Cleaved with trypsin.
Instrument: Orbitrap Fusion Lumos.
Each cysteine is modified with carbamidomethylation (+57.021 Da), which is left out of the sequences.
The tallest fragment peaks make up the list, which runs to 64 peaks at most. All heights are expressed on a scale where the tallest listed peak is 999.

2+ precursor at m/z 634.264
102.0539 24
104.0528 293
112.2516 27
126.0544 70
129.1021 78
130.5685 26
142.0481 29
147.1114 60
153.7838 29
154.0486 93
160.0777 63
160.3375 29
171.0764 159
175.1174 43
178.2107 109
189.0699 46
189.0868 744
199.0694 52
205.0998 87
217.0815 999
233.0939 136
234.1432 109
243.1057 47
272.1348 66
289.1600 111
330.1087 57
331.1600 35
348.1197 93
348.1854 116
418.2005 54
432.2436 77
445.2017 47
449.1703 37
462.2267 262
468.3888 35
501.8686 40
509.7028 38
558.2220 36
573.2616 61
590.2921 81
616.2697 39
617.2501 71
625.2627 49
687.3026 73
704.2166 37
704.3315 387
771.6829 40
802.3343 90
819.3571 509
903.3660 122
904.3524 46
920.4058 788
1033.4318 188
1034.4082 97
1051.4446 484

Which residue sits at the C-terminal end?
Lysine, symbol K.

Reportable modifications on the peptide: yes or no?
No modifications to list.

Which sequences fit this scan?
SEMTDNQNNSK
Assignment confidence: very strong, 99%
Other possibilities: none in contention

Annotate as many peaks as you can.
102.05 (imm(E)), 104.05 (imm(M)), 129.10 (y1-H2O), 147.11 (y1), 189.09 (a2), 199.07 (b2-H2O), 205.10 (int(MT-CO)), 217.08 (b2), 233.09 (int(MT)), 234.14 (y2), 243.11 (int(NQ)), 330.11 (b3-H2O), 331.16 (y3-NH3), 348.12 (b3), 348.19 (y3), 445.20 (y4-NH3), 449.17 (b4), 462.23 (y4), 573.26 (y5-NH3), 590.29 (y5), 625.26 (parent-H2O++), 687.30 (y6-NH3), 704.33 (y6), 802.33 (y7-NH3), 819.36 (y7), 903.37 (y8-NH3), 920.41 (y8), 1033.43 (y9-H2O), 1034.41 (y9-NH3), 1051.44 (y9)

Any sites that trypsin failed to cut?
None were missed.

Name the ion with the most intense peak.
The ion b2 gives the peak at m/z 217.0815; it corresponds to the first 2 residues (SE), charge 1+.

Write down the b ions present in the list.
b2, b3 and b4.

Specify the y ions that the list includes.
y1, y2, y3, y4, y5, y6, y7, y8 and y9.